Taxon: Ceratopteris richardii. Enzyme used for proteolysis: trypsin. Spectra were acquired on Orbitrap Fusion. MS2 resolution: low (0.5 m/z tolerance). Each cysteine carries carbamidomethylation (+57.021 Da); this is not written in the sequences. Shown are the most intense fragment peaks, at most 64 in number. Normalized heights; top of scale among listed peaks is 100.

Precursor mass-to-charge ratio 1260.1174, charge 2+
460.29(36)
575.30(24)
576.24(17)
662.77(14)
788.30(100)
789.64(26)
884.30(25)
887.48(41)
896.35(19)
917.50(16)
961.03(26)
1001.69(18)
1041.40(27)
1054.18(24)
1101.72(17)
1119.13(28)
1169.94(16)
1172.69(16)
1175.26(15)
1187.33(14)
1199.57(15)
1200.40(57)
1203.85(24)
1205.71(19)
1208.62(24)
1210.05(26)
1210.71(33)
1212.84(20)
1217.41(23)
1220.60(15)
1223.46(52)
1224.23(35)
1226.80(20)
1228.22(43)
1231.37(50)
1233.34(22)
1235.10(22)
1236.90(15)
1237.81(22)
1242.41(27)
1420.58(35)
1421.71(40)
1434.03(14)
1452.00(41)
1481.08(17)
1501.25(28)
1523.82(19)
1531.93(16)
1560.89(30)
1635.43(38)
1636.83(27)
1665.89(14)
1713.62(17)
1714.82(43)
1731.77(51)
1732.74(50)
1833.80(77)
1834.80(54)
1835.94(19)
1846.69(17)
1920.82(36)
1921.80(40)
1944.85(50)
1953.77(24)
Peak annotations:
| m/z | ion |
|---|---|
| 460.29 | y4 |
| 575.30 | y5 |
| 788.30 | y7 |
| 884.30 | b9 |
| 887.48 | y8 |
| 917.50 | y17^2 |
| 961.03 | y18^2 |
| 1054.18 | y20^2 |
| 1101.72 | y10 |
| 1175.26 | y22^2 |
| 1420.58 | y13 |
| 1731.77 | b17 |
| 1732.74 | b17 iso1 |
| 1833.80 | y17 |
| 1834.80 | y17 iso1 |
| 1920.82 | y18 |
| 1921.80 | y18 iso1 |
| 1944.85 | b19 |
Top hit: AVLESVSPTSQGDM(ox)TLVNVDLGDR
P(correct): 99%
Modified residues: oxidation on M14
Formula: C104H175N29O41S
Calculated mass: 2518.2221 Da
Precursor error: -0.7 ppm
Matched intensity: 38%
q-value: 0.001
Protein match: 3-dehydroquinate synthase, chloroplastic (KP509_12G093200, A0A8T2TL65)
Position in protein: 68-91
Protein's organism: Ceratopteris richardii
Precursor neutral mass: 2518.220 Da